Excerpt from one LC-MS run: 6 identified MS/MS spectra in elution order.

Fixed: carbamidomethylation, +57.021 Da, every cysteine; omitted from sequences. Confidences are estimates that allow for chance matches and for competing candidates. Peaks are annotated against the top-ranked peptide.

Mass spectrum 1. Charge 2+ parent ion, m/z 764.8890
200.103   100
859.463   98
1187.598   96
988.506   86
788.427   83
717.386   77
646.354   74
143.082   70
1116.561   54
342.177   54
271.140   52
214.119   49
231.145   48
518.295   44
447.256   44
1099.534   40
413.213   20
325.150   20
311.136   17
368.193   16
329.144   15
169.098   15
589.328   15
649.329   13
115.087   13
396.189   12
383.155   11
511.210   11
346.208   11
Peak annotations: y3+ 346.21, y4+ 447.26, y5+ 518.30, y6+ 589.33, y7+ 646.35, y8+ 717.39, y9+ 788.43, y10+ 859.46, y11+ 988.51, y12+ 1116.56, y13+ 1187.60, b2+ 143.08, b3+ 214.12, b4+ 342.18, b5+ 413.21, y12-NH3+ 1099.53, y14-H2O++ 649.33, b4-NH3+ 325.15, b5-NH3+ 396.19, a2+ 115.09, internal AQ 200.10, internal AAQ 271.14, internal AQE-H2O 311.14, internal AQE 329.14
Best hit: AAAQAQEAAAGAATQAK
Estimated probability: 99%
Matched intensity: 92%
Bonds covered: 13 of 16

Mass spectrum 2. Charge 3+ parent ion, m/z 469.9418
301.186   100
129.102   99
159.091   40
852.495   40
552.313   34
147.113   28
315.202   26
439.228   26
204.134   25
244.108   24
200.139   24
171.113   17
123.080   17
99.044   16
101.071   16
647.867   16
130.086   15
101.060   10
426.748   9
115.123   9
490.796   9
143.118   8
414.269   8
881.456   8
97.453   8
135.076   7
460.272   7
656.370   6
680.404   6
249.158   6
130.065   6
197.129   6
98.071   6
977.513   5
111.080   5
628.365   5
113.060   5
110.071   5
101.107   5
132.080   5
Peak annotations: y1+ 147.11, y2+ 204.13, y3+ 301.19, y4+ 414.27, y6+ 656.37, y8+ 852.50, y8++ 426.75, y9++ 490.80, y12++ 647.87, b2+ 171.11, y1-H2O+ 129.10, y1-NH3+ 130.09, b9-NH3+ 977.51, a2+ 143.12, internal PV 197.13, internal AK 200.14, internal GW 244.11, internal PVNQ 439.23, internal PVNQI 552.31, imm. Q 101.07, imm. K 101.11, imm. W 159.09
Best hit: IGWAKPVNQIPGK
Estimated probability: 99%
Matched intensity: 78%
Bonds covered: 9 of 12

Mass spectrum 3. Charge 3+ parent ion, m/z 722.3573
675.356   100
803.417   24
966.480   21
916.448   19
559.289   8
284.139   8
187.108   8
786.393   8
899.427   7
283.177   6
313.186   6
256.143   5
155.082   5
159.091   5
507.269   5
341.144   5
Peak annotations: y4+ 507.27, y6+ 675.36, y7+ 803.42, y8+ 966.48, b2+ 155.08, b9+ 916.45, y7-NH3+ 786.39, b6-NH3+ 559.29, b9-NH3+ 899.43, internal PW-CO 256.14, internal PW 284.14, internal PDQ 341.14, imm. W 159.09
Best hit: GPPPLNPDQPWYQPAFANR
Estimated probability: 90%
Matched intensity: 92%
Bonds covered: 6 of 18

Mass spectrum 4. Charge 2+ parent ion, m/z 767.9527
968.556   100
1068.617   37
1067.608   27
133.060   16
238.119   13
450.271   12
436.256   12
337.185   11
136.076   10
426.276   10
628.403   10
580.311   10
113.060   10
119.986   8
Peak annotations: y6+ 628.40, y8++ 436.26, y9+ 968.56, y10+ 1067.61, b5-H2O+ 450.27
Best hit: IGPTVVPGWGPILTK
Estimated probability: 90%
Matched intensity: 56%
Bonds covered: 4 of 14

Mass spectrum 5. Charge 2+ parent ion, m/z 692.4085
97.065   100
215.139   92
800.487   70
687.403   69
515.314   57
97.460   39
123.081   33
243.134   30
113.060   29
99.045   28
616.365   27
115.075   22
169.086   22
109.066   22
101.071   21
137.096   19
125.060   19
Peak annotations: y5+ 515.31, y6+ 616.37, y7+ 687.40, y8+ 800.49, b2+ 243.13, a2+ 215.14
Best hit: EILDLLATPISAK
Estimated probability: 90%
Matched intensity: 49%
Bonds covered: 5 of 12

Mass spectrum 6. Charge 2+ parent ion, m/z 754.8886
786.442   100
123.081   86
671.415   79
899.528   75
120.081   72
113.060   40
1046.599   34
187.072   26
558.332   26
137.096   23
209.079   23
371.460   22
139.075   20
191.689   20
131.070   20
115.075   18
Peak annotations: y5+ 558.33, y6+ 671.42, y7+ 786.44, y8+ 899.53, y9+ 1046.60, internal GE 187.07, imm. F 120.08
Best hit: FGEEFIDLAAQLR
Estimated probability: 90%
Matched intensity: 60%
Bonds covered: 5 of 12

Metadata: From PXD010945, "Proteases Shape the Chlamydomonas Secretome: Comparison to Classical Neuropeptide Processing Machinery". Taxonomy: Chlamydomonas reinhardtii. Experimental condition: material: soluble secretome of mating gametes; extract: SDS-PAGE gel slice, tryptic digest. Proteins were subjected to digestion with trypsin. Spectrometer: Orbitrap Fusion.